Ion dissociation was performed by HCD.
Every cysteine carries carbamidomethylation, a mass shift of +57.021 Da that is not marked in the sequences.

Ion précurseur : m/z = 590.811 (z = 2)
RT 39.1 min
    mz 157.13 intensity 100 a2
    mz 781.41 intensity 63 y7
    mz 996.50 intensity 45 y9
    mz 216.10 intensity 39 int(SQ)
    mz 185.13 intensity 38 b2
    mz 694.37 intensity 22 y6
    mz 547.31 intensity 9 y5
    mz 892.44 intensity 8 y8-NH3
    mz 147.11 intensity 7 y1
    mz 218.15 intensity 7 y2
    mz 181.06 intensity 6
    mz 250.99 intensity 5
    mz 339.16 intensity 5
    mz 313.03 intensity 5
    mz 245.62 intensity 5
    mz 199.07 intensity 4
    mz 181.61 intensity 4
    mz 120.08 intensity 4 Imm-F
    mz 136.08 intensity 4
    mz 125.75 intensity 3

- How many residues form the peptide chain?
  Peptide length = 11 residues.

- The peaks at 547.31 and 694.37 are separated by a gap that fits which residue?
  It works out to 147.06, which fits phenylalanine (F) (residue mass 147.07).

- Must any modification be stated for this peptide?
  Modifications to report: none.

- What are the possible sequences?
  - AISQSFTDIAK (almost certain)

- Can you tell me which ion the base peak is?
  The annotation at m/z 157.13 is a2, which stands for the first 2 residues (AI), charge 1+, minus CO.

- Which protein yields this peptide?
  Phospholipid phosphatase 3 (PLPP3, O14495), residues 138 to 148.

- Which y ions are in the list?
  y1, y2, y5, y6, y7 and y9.

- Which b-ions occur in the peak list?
  b2.